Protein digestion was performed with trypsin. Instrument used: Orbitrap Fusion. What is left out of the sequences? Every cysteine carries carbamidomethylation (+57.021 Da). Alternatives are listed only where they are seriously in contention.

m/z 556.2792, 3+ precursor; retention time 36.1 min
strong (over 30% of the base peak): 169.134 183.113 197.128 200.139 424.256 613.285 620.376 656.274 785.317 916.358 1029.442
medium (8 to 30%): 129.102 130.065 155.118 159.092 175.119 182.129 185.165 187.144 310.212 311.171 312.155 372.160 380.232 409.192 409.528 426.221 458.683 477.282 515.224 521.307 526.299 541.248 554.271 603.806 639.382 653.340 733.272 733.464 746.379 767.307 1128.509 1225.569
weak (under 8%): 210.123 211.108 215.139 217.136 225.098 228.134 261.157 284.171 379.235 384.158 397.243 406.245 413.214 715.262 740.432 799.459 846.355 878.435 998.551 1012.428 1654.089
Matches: {"QVTLPVLMEDDNHR": "99%"}
Mods: none
Molecular formula: C70H115N21O24S
Theoretical neutral mass: 1665.8145 Da
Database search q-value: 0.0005
Measured neutral mass: 1665.816 Da
Residues whose order the peaks leave open: Q1-V2, T3-L4, N12-H13
Peak labels: {"internal-PV-CO": 169.13, "y1": 175.12, "internal-TL-CO": 187.14, "internal-PV": 197.13, "a2": 200.14, "b2-H2O": 210.12, "b2-NH3": 211.11, "internal-TL": 215.14, "b2": 228.13, "internal-LPV": 310.21, "b3-H2O": 311.17, "b3-NH3": 312.16, "y6-H2O++": 384.16, "y3-NH3": 409.19, "b4-H2O": 424.26, "y3": 426.22, "y7++": 458.68, "y8++": 515.22, "b5-H2O": 521.31, "y4": 541.25, "y10++": 613.29, "b6-H2O": 620.38, "y5": 656.27, "b7-H2O": 733.46, "y6-H2O": 767.31, "y6": 785.32, "y7": 916.36, "y8": 1029.44, "y9": 1128.51, "y10": 1225.57}